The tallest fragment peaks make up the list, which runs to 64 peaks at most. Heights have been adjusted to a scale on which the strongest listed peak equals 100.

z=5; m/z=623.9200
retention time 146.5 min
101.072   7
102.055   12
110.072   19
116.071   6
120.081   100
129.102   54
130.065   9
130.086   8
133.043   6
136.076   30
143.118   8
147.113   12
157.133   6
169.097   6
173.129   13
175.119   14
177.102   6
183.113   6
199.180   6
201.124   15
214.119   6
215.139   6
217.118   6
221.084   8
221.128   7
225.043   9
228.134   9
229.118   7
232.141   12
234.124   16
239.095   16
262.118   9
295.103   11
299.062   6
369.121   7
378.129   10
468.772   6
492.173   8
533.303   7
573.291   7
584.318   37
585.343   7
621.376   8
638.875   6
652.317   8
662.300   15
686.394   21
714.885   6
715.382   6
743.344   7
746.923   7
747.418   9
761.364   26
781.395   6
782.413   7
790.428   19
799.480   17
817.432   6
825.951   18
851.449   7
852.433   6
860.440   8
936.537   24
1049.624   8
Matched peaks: 147.113 = y1; 585.343 = y5; 686.394 = y6; 799.480 = y7; 936.537 = y8; 468.772 = y8++; 1049.624 = y9; 638.875 = y11++; 746.923 = y13++; 790.428 = y14++; 825.951 = y15++; 662.300 = b6; 761.364 = b7; 860.440 = b8; 129.102 = y1-H2O; 130.086 = y1-NH3; 817.432 = y15-NH3++; 201.124 = int DI-CO; 214.119 = int VN; 215.139 = int LT; 228.134 = int NL; 229.118 = int DI; 234.124 = int NF-CO; 262.118 = int NF; 378.129 = int FDD; 492.173 = int NFDD; 102.055 = imm. E; 110.072 = imm. H; 120.081 = imm. F; 747.418 = y13++ M+1
Top hit: TSKETDVVNFDDIASSENLLHLTANRPK picked at isotope +1
Confidence: fairly high, 85%
Other possibilities: none
Modified residues: none; Formula: C133H216N38O48; Calculated monoisotopic mass: 3113.5629 Da; Backbone bonds with an ion: 13 of 27; Source protein: CD2-associated protein (CD2AP, Q9Y5K6); Residues: 468-495; Organism: Homo sapiens

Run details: The analysed material came from Homo sapiens. Conditions of this sample: material: peripheral blood mononuclear cells; treatment: inflammatory stimulation; extract: nuclear proteins; method: Q Exactive LC-MS/MS. The peptides come from proteins digested with trypsin. These are HCD spectra.